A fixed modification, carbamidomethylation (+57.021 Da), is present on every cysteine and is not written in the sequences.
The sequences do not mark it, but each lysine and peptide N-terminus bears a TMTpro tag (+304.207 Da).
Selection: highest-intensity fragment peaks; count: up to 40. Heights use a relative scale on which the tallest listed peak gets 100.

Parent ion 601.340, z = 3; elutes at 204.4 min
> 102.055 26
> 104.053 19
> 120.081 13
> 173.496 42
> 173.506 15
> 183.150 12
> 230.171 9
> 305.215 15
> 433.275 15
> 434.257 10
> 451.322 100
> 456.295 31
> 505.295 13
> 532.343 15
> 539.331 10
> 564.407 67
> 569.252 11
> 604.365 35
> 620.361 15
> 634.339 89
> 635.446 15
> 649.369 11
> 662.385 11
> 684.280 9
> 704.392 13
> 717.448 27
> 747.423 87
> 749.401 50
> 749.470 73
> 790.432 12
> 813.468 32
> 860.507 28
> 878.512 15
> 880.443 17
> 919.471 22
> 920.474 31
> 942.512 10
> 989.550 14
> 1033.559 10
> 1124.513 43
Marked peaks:
456.295: y4
813.468: y7
942.512: y8
649.369: y11^2
434.257: b1
505.295: b2
634.339: b3
747.423: b4
860.507: b5
989.550: b6
539.331: y5-CH4SO
749.470: y7-CH4SO
878.512: y8-CH4SO
102.055: imm(E)
104.053: imm(M)
305.215: tag ion
Ranked matches:
- EAELLEPLM(ox)PAIR | confident, 99%
Mods: oxidation on M9
Molecular formula: C74[13C]7H137N17[15N]2O24S
Monoisotopic mass: 1800.9980 Da
Matched intensity: 44%
Backbone bonds with an ion: 7 of 12
Order taken from the database: P7-M9, P10-R13

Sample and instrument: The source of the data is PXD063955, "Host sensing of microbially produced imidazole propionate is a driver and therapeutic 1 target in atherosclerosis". The sample analysed here came from Mus musculus. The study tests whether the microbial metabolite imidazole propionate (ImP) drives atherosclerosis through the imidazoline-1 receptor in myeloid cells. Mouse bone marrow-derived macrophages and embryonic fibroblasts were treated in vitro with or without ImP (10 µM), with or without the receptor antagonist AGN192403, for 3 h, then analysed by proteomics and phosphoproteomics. Digestion was done with trypsin. Setup: Orbitrap Fusion, HCD.